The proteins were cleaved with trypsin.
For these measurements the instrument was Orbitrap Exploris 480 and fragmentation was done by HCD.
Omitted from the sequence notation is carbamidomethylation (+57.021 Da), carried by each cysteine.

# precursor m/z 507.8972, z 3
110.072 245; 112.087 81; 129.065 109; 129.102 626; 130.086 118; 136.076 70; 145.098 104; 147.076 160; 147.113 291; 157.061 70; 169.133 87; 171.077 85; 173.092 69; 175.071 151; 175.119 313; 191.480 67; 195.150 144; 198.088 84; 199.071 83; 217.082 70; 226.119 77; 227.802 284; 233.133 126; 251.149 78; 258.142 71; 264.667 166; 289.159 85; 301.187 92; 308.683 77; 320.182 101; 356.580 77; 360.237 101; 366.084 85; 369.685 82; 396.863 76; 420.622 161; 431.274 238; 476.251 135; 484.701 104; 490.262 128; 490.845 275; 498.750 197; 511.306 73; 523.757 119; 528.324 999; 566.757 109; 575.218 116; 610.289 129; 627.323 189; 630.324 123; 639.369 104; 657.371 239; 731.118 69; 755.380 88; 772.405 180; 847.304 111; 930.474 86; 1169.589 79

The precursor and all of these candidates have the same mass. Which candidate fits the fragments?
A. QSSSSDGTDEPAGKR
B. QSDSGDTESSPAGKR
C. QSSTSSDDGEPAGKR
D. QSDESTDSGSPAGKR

A

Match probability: 99%
Peak identities: 112.087 imm. R-NH3, 175.119 y1+, 198.088 b2-H2O+, 199.071 b2-NH3+, 226.119 int(PAG), 264.667 y5++, 320.182 y6-H2O++, 360.237 y3+, 431.274 y4+, 511.306 y5-NH3+, 528.324 y5+, 566.757 y11++, 610.289 y12++, 639.369 y6-H2O+, 657.371 y6+, 755.380 y7-NH3+, 772.405 y7+, 847.304 b9-H2O+, 930.474 y9+